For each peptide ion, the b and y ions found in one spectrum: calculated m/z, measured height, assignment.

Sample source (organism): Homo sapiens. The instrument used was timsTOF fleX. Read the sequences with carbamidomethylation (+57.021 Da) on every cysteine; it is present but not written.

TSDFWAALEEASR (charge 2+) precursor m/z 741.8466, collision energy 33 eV
    462.231	43 "y4+"
    591.273	63 "y5+"
    637.262	59 "b5+"
    704.357	71 "y6+"
    708.299	63 "b6+"
    775.394	100 "y7+"
    779.336	47 "b7+"
    846.432	46 "y8+"
    892.420	48 "b8+"
    1021.463	23 "b9+"
    1032.511	56 "y9+"

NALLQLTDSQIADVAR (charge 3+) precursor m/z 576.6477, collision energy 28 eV
    299.171	40 "b3+"
    345.224	41 "y3+"
    412.255	39 "b4+"
    460.251	100 "y4+"
    487.749	67 "y9++"
    531.289	82 "y5+"
    540.314	47 "b5+"
    594.815	48 "y11++"
    644.373	67 "y6+"
    653.398	23 "b6+"
    658.844	55 "y12++"
    715.386	26 "y13++"
    754.446	25 "b7+"
    771.928	37 "y14++"
    772.431	33 "y7+"
    859.463	52 "y8+"
    869.473	24 "b8+"
    974.490	34 "y9+"
    1075.538	19 "y10+"
    1084.563	6 "b10+"
    1197.647	26 "b11+"

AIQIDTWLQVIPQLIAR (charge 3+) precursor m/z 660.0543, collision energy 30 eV
    313.187	36 "b3+"
    349.221	40 "y6++"
    405.763	33 "y7++"
    426.271	28 "b4+"
    642.346	31 "b6+"
    697.436	100 "y6+"
    810.520	46 "y7+"
    828.425	33 "b7+"
    897.517	37 "y15++"
    909.588	30 "y8+"
    941.509	14 "b8+"
    1037.647	24 "y9+"
    1069.568	21 "b9+"
    1150.731	20 "y10+"
    1168.636	26 "b10+"
    1281.720	23 "b11+"

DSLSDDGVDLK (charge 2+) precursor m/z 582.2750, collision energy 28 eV
    403.182	23 "b4+"
    531.314	39 "y5+"
    761.368	10 "y7+"
    848.400	100 "y8+"
    961.484	40 "y9+"